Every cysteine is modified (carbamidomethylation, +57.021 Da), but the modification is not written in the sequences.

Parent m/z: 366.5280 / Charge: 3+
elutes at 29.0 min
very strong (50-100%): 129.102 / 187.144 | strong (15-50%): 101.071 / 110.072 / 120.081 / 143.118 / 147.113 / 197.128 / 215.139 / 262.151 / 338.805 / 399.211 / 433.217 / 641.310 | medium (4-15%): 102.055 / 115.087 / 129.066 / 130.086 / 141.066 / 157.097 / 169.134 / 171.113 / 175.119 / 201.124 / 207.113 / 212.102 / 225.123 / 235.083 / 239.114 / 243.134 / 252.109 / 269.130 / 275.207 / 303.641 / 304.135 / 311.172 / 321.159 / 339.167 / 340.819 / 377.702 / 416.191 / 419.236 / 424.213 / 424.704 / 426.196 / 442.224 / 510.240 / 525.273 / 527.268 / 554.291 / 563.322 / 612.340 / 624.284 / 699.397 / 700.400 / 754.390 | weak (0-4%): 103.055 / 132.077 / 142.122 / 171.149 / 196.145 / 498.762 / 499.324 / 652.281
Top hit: TLELNQHSR (confidence 0.99)
PTMs: none
Chemical formula: C45H76N16O16
Backbone bonds with an ion: 8 of 8
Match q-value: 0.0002
Protein match: Acetyl-CoA carboxylase 1 (Acaca, Q5SWU9)
Protein's organism: Mus musculus
Ions assigned:
101.07 → Q immonium
102.06 → E immonium
110.07 → H immonium
175.12 → y1
187.14 → a2
197.13 → b2-H2O
215.14 → b2
225.12 → int. LE-H2O
243.13 → int. LE
262.15 → y2
321.16 → y5++
377.70 → y6++
399.21 → y3
433.22 → y7-H2O++
442.22 → y7++
498.76 → y8++
510.24 → y4-NH3
527.27 → y4
624.28 → y5-NH3
641.31 → y5
754.39 → y6

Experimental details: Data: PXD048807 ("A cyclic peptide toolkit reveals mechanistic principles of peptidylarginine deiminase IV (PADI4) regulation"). Sample origin: Mus musculus. Conditions of this sample: strain: E14 mouse embryonic stem cells; material: cell lysate; genotype: stable expression of human PADI4; extract: cyclic peptide pull-down. enzyme=trypsin. The spectra come from Q Exactive, and fragmentation was by HCD.